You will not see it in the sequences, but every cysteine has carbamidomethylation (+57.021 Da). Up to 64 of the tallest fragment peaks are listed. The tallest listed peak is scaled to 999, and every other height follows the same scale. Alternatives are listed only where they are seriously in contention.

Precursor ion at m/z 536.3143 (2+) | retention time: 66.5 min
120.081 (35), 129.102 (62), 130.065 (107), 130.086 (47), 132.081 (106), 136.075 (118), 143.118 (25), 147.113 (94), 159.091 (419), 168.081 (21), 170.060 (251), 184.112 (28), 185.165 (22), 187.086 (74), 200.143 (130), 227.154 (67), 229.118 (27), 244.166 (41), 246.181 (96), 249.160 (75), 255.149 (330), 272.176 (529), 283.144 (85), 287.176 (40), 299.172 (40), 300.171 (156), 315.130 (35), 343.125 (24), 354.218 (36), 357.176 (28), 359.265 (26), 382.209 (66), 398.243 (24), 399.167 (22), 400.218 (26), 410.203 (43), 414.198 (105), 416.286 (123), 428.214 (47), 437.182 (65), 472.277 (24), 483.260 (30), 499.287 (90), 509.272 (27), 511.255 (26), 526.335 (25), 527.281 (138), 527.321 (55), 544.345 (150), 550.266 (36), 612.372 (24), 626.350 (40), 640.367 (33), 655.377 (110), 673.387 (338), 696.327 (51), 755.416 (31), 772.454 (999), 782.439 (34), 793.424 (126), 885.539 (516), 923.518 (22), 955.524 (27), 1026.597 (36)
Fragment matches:
- y1 +K, 147.11
- y2 +V, 246.18
- y3 +I, 359.27
- y4 +G, 416.29
- y5 +Q, 544.35
- y6 +E, 673.39
- y7 +V, 772.45
- y8 +L, 885.54
- b2 +WL, 300.17
- y1-18, 129.10
- y1-17, 130.09
- y5-17, 527.32
- y6-18, 655.38
- a2, 272.18
- int(VE), 229.12
- int(QGI), 299.17
- int(EQG), 315.13
- int(VEQ), 357.18
- int(VEQG), 414.20
- int(EQGI), 428.21
- imm W, 159.09
Ranked matches:
* WLVEQGIVK | almost certain, 99%
Chemical formula: C51H82N12O13
Calculated mass: 1070.6124 Da
Precursor error: +1.5 ppm
Bond coverage: 8 of 8
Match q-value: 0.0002
Peptide ends: one end was not made by the enzyme
Residues whose order the peaks leave open: none

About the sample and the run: Enzymatic digestion was performed using trypsin. Acquisition was done on Orbitrap Exploris 480.